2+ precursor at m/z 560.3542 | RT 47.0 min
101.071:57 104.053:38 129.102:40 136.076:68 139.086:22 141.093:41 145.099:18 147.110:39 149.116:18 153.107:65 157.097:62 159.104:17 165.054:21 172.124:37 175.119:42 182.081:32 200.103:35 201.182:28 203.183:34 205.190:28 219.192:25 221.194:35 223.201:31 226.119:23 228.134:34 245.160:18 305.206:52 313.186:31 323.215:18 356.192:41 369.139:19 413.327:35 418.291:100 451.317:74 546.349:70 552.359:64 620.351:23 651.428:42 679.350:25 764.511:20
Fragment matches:
m/z 451.317: y1 +K[iTRAQ8plex]
m/z 651.428: y3 +SI
m/z 764.511: y4 +I
m/z 228.134: b2 +QV
m/z 356.192: b3 +Q
m/z 101.071: a1
Putative IDs: {"QVQISIK[iTRAQ8plex]": 0.90}
PTMs: an iTRAQ 8-plex tag on K7
Chemical formula: C43[13C]7H90N13[15N]O14
Theoretical neutral mass: 1118.6966 Da
Bond coverage: 4 of 6
Precursor neutral mass: 1118.694 Da

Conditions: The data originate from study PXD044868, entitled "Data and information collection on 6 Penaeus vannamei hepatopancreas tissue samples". Source organism: Penaeus vannamei. Recorded for this sample: material: hepatopancreas; treatment: white spot syndrome virus infection; time: 12 h post infection. Enzyme: trypsin. Spectra from Q Exactive HF.